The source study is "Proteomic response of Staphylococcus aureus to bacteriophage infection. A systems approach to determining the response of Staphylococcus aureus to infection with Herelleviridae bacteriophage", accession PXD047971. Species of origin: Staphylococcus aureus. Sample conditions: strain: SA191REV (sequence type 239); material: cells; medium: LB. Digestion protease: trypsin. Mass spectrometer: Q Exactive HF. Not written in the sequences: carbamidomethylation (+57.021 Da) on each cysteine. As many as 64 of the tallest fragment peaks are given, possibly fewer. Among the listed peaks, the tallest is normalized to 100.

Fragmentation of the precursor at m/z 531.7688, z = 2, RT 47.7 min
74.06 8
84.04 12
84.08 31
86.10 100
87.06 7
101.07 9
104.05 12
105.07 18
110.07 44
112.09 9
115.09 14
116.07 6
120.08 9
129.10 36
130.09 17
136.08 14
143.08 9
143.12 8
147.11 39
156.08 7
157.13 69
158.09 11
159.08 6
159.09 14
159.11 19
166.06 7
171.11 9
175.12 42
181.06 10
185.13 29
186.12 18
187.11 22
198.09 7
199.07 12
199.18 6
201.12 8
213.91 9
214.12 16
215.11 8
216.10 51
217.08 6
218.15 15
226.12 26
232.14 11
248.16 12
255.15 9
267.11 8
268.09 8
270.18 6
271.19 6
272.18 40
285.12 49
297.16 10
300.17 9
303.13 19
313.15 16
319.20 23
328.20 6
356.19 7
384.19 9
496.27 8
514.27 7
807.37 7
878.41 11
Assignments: 74.06 [immonium T] | 84.04 [immonium E-H2O] | 84.08 [immonium K-NH3] | 86.10 [immonium L/I] | 129.10 [y1-H2O] | 130.09 [y1-NH3] | 147.11 [y1] | 157.13 [a2] | 185.13 [b2] | 248.16 [y2] | 807.37 [y7] | 878.41 [y8]
Top hit: ALASEDDLTK (90%)
Formula: C44H75N11O19
Theoretical neutral mass: 1061.5241 Da
Precursor error: -1.0 ppm
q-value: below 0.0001
Species: Staphylococcus aureus
Observed mass: 1061.523 Da
Residues the ladder does not order: A1-L2, S4-L8